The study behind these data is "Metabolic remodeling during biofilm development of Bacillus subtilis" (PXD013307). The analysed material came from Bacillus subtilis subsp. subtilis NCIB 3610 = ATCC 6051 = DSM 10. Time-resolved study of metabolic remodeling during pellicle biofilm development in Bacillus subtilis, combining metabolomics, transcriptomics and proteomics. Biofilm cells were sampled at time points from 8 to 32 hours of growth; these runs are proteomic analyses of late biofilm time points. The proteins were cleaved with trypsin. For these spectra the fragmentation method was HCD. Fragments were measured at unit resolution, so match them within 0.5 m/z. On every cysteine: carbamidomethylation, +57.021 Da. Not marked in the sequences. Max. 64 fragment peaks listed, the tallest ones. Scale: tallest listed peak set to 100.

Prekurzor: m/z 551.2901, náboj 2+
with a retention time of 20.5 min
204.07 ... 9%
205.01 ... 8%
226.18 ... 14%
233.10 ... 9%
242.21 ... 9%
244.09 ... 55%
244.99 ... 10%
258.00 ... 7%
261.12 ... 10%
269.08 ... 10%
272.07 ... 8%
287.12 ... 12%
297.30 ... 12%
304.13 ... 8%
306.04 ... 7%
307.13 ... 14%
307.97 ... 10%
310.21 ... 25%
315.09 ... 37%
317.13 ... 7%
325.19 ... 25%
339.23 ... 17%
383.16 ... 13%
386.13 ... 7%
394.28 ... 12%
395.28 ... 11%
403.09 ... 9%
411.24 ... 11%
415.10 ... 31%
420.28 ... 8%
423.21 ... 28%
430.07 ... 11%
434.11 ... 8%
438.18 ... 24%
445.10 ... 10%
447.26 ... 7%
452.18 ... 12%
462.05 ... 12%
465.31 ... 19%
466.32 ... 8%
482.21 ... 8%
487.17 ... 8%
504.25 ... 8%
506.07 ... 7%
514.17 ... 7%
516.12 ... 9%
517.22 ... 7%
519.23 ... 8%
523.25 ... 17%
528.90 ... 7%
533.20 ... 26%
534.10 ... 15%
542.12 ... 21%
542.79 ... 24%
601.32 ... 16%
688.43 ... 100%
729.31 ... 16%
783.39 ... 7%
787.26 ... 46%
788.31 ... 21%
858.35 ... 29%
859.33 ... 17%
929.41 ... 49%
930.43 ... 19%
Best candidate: TAAAVSSVHMK
Posterior probability: 0.99
Could also be: none found
Molecular formula: C46H80N14O15S | Theoretical neutral mass: 1100.5648 Da | Precursor error: +0.7 ppm | Bonds covered: 7 of 10 | Species: Bacillus subtilis
Marked peaks:
| m/z | ion |
|---|---|
| 415.10 | y3 |
| 514.17 | y4 |
| 601.32 | y5 |
| 688.43 | y6 |
| 787.26 | y7 |
| 394.28 | y7++ |
| 858.35 | y8 |
| 929.41 | y9 |
| 465.31 | y9++ |
| 244.09 | b3 |
| 315.09 | b4 |
| 287.12 | a4 |
| 386.13 | a5 |
| 542.12 | precursor-H2O++ |
| 788.31 | y7 isotope |
| 859.33 | y8 isotope |
| 930.43 | y9 isotope |